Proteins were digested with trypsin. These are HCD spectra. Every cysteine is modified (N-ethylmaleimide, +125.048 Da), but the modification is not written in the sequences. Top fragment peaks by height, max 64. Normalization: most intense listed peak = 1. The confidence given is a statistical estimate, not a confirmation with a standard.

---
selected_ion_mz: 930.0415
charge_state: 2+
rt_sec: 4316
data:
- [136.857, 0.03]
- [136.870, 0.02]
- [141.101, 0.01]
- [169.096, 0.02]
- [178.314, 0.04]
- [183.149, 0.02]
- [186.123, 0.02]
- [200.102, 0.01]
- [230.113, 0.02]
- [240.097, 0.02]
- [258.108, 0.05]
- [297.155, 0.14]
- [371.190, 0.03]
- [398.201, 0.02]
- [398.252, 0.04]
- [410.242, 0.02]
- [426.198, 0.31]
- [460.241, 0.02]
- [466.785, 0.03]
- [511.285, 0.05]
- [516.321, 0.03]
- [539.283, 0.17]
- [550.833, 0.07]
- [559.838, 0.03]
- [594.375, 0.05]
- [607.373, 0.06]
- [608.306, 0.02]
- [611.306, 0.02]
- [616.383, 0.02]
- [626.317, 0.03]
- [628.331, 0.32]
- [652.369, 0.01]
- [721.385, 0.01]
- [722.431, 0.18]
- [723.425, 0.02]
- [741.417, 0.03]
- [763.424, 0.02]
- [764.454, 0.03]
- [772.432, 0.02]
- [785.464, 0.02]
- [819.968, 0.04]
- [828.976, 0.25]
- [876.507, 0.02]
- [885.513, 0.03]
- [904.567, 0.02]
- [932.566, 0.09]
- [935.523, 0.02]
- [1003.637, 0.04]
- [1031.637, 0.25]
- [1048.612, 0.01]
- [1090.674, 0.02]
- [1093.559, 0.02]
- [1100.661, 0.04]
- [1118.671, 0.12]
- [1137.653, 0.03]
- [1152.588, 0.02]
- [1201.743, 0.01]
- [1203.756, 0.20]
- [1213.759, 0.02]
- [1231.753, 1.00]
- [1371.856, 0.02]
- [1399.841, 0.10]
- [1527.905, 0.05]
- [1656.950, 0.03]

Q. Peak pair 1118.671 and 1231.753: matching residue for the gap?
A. The observed gap, 113.082, agrees with the residue mass of leucine or isoleucine (L/I), 113.084.

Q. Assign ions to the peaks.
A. 1231.753 b12 | 628.331 y6 | 426.198 PAQE internal | 1031.637 b10 | 828.976 b16²⁺ | 1203.756 a12 | 722.431 b7 | 539.283 PAQEI internal | 297.155 PAQ internal | 1118.671 b11 | 1399.841 b14 | 932.566 b9 | 550.833 b11-H2O²⁺ | 607.373 b12-H2O²⁺ | 258.108 QE internal | 1527.905 b15 | 594.375 b6 | 819.968 b16-H2O²⁺ | 1100.661 b11-H2O | 1003.637 a10 | 398.252 b4 | 371.190 QEI internal | 559.838 b11²⁺ | 741.417 y7 | 885.513 b17²⁺ | 1656.950 b16 | 516.321 b10²⁺ | 764.454 b15²⁺ | 466.785 b9²⁺ | 1137.653 y11 | 1371.856 a14 | 616.383 b12²⁺ | 169.096 PA internal | 230.113 QE-CO internal | 611.306 y6-NH3 | 410.242 LPAQ internal | 240.097 QE-H2O internal | 876.507 b17-H2O²⁺ | 460.241 y4 | 1090.674 a11 | 141.101 PA-CO internal | 200.102 AQ internal

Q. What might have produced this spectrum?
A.
1. IAGRPVQPIVSLPAQEIA, firm

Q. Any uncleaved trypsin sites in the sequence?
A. Missed sites: 0.

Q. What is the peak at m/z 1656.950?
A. Peak at m/z 1656.950, assigned b16: the first 16 residues (IAGRPVQPIVSLPAQE), charge 1+.

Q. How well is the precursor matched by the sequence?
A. From the calculated m/z, 930.0411, an error of +0.4 ppm follows.

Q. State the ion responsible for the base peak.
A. The peak at m/z 1231.753 is b12: the first 12 residues (IAGRPVQPIVSL), charge 1+.